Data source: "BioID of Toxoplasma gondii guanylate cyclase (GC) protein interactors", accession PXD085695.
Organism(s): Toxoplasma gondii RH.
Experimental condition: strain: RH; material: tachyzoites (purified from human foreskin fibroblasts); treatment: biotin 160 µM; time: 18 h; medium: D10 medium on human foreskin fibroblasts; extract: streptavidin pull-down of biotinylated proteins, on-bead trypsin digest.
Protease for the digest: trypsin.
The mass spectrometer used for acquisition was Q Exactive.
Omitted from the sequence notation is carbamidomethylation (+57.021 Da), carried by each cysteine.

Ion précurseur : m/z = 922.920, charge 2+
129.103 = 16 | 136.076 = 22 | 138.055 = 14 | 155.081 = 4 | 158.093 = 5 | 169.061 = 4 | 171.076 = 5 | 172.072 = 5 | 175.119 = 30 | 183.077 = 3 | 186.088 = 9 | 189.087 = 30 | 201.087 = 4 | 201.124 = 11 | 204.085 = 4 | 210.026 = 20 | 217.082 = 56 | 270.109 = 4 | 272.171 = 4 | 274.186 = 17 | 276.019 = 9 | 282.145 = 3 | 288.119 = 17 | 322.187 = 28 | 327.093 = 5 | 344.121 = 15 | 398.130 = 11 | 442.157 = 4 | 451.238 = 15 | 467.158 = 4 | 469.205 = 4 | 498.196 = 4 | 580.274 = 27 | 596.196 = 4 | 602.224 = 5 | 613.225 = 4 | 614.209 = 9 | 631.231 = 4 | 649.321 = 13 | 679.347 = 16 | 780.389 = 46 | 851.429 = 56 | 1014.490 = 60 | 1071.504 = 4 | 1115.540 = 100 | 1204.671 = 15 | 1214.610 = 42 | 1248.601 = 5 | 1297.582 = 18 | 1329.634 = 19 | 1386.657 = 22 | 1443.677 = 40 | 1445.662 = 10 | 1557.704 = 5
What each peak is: 175.119 = y1; 322.187 = y2; 580.274 = y4; 679.347 = y5; 780.389 = y6; 851.429 = y7; 1014.490 = y8; 1115.540 = y9; 1214.610 = y10; 1329.634 = y11; 1386.657 = y12; 1443.677 = y13; 217.082 = b2; 288.119 = b3; 631.231 = b7; 158.093 = y1-NH3; 270.109 = b3-H2O; 442.157 = b5-NH3; 498.196 = b6-H2O; 613.225 = b7-H2O; 614.209 = b7-NH3; 189.087 = a2; 172.072 = int NG; 183.077 = int EA-H2O; 186.088 = int AN; 201.087 = int EA; 201.124 = int VT; 344.121 = int NGGD; 136.076 = immonium Y
Peptide call: SEANGGDVTYATVEEFR - confident
Molecular formula: C78H117N21O31
Intensity explained: 76%
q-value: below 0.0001
Measured neutral mass: 1843.825 Da
Order not shown by the fragments: S1-E2